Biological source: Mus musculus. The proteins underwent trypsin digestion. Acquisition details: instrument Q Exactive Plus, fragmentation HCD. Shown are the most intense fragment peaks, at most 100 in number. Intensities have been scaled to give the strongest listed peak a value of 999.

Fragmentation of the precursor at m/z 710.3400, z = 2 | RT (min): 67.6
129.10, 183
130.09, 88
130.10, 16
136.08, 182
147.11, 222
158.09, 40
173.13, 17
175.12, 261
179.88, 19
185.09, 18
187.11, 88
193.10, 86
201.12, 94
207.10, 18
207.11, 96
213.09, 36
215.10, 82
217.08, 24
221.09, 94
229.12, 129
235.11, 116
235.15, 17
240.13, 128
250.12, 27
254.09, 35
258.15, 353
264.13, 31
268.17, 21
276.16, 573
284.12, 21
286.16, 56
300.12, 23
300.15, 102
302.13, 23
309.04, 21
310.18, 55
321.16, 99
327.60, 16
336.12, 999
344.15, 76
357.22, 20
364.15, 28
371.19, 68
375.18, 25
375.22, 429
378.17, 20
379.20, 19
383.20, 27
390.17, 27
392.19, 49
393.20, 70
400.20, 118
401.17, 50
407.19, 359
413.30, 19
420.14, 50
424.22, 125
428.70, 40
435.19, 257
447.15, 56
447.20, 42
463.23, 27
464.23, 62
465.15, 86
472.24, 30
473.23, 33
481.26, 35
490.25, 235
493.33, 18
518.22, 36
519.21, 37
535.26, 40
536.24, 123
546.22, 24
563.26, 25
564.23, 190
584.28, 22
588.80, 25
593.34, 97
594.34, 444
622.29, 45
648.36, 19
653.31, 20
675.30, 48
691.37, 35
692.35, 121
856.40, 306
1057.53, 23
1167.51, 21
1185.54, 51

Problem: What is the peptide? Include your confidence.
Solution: YAETVPHNMTEK (highly likely, 90%)

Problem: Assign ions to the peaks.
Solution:
129.10,y1-H2O
130.09,y1-NH3
136.08,Y immonium
147.11,y1
207.11,a2
235.11,b2
258.15,y2-H2O
276.16,y2
364.15,b3
428.70,y7 2+
584.28,y10-H2O 2+
622.29,y5
856.40,y7
1185.54,y10

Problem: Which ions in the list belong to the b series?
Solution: b2 and b3.